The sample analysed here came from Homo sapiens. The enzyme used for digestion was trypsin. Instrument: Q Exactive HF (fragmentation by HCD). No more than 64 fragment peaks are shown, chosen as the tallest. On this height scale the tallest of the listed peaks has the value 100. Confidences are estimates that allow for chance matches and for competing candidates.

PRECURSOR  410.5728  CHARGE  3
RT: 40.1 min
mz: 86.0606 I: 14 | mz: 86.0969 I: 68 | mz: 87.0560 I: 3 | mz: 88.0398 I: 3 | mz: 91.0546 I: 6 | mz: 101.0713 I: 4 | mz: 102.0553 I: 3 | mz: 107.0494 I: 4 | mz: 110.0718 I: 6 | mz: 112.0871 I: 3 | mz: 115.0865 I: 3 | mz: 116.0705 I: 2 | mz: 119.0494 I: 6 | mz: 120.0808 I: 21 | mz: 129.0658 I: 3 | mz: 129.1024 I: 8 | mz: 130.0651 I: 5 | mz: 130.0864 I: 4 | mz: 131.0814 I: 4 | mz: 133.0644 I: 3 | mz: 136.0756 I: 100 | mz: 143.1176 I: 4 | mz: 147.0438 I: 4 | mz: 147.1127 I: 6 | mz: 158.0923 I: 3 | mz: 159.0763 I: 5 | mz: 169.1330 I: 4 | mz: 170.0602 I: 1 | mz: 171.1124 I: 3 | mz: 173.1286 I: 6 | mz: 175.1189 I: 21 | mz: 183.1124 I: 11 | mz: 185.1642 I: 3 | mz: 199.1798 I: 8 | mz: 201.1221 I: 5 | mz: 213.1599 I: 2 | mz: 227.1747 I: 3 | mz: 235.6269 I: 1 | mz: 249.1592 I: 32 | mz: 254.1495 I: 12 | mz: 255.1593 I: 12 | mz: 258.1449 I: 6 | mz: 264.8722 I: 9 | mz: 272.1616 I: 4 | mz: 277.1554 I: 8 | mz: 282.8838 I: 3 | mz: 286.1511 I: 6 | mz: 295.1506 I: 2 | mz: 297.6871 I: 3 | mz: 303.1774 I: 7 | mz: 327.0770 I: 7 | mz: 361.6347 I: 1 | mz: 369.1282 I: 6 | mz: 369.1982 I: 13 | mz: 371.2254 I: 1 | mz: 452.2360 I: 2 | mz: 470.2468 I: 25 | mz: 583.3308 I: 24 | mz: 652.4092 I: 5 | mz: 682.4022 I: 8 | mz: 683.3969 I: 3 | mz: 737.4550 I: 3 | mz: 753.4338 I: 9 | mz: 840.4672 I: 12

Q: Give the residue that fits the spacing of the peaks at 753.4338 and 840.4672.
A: The distance between the peaks is 87.0334, which fits the residue mass of serine (S), 87.0320.

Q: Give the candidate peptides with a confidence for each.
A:
1. YLLSAVLTGHR	0.99

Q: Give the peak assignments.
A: immonium L/I = 86.0969, immonium H = 110.0718, immonium R-NH3 = 112.0871, SA-CO internal = 131.0814, immonium Y = 136.0756, AV-CO internal = 143.1176, y1-NH3 = 158.0923, SA internal = 159.0763, AV internal = 171.1124, LS-CO internal = 173.1286, y1 = 175.1189, LS-H2O internal = 183.1124, VL-CO internal = 185.1642, LL-CO internal = 199.1798, LS internal = 201.1221, VL internal = 213.1599, LL internal = 227.1747, y4²⁺ = 235.6269, a2 = 249.1592, LSA-H2O internal = 254.1495, SAV internal = 258.1449, LSA internal = 272.1616, b2 = 277.1554, y2-NH3 = 295.1506, y3 = 369.1982, y4-H2O = 452.2360, y4 = 470.2468, y5 = 583.3308, y6 = 682.4022, y7 = 753.4338, y8 = 840.4672

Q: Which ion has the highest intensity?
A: The ion observed at m/z 136.0756 is immonium Y. It represents the immonium ion of tyrosine.

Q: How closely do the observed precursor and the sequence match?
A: The calculated m/z is 410.5715, so the error is +3.1 ppm.

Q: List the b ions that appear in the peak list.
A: b2.